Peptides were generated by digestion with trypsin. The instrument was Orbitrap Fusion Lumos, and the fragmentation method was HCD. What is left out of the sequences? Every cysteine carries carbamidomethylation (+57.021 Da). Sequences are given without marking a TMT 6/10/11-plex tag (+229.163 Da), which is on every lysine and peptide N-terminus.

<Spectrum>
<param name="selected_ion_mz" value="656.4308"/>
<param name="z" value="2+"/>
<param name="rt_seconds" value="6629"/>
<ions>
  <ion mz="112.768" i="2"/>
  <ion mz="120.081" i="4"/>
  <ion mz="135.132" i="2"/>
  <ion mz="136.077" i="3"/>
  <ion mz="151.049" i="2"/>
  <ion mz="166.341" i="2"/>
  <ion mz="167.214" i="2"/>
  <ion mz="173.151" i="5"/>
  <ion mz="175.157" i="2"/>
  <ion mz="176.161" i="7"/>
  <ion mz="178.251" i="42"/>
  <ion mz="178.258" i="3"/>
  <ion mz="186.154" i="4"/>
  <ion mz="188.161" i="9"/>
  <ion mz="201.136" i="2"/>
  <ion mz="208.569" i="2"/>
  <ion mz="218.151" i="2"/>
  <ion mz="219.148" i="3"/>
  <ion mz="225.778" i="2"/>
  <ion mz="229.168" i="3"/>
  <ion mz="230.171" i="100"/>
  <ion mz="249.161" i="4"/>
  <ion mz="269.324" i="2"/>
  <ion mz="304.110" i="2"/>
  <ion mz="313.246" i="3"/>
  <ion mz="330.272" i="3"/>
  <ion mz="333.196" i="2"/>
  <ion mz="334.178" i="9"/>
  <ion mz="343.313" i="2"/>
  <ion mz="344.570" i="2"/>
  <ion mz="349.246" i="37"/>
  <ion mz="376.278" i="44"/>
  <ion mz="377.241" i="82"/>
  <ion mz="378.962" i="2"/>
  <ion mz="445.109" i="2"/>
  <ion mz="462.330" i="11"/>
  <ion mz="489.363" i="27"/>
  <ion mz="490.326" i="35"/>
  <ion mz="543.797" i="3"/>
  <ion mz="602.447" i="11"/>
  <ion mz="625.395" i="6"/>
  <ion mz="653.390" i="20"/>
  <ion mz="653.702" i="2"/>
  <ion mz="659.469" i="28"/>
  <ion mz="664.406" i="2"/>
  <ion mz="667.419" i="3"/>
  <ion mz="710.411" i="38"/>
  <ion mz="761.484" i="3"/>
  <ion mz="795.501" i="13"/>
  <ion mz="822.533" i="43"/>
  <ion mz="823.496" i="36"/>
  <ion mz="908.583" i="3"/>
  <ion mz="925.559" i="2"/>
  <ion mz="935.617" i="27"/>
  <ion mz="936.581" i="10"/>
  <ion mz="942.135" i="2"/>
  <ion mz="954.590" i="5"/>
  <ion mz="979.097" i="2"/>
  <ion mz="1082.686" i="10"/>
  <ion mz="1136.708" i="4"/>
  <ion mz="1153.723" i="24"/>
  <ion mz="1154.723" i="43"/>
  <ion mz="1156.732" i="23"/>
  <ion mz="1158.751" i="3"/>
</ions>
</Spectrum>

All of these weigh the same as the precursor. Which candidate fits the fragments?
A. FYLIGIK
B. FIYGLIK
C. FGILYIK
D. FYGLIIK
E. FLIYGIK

It's B: FIYGLIK. Matched b and y ions by option: 8 for A, 12 for B, 6 for C, 8 for D and 8 for E.

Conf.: firm, 99%
Labelled peaks: intact tag (230.171); b1 (377.241); y1 (376.278); y5 (822.533); b4 (710.411); a1 (349.246); b5 (823.496); b2 (490.326); y4 (659.469); y6 (935.617); y2 (489.363); b3 (653.390); a5 (795.501); a2 (462.330); y3 (602.447); b6 (936.581); internal-IYG (334.178); a3 (625.395); immonium F (120.081); a6 (908.583); immonium Y (136.077)